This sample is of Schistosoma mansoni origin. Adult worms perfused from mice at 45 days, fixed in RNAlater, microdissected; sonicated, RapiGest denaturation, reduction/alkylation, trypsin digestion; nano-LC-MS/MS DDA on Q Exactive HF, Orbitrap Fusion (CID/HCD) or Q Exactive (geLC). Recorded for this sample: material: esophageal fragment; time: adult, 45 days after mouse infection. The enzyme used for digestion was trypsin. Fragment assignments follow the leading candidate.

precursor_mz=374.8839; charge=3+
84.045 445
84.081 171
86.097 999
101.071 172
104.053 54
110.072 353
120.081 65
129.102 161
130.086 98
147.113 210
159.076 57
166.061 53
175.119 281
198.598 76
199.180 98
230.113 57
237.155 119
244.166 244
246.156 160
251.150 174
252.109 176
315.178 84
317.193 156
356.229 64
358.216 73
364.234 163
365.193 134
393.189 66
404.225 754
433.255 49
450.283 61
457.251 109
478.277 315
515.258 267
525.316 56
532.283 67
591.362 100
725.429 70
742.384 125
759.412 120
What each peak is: 175.119: y1 +R; 246.156: y2 +A; 317.193: y3 +A; 404.225: y4 +S; 532.283: y5 +Q; 759.412: y7 +NL; 364.234: b3 +LIH; 478.277: b4 +N; 591.362: b5 +L; 515.258: y5-NH3; 742.384: y7-NH3; 199.180: a2; 450.283: a4; 159.076: int(SA); 230.113: int(SAA); 251.150: int(IH); 252.109: int(HN); 365.193: int(IHN); 84.045: Imm-Q-NH3; 86.097: Imm-L/I; 101.071: Imm-Q; 110.072: Imm-H
Leading candidate: LIHNLQSAAR
ID confidence: very strong, 99%
Modifications: none
Chemical formula: C48H83N17O14
Monoisotopic mass: 1121.6305 Da
Mass error: -0.6 ppm
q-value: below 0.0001
Observed mass: 1121.630 Da
Residues whose order the peaks leave open: L1-H3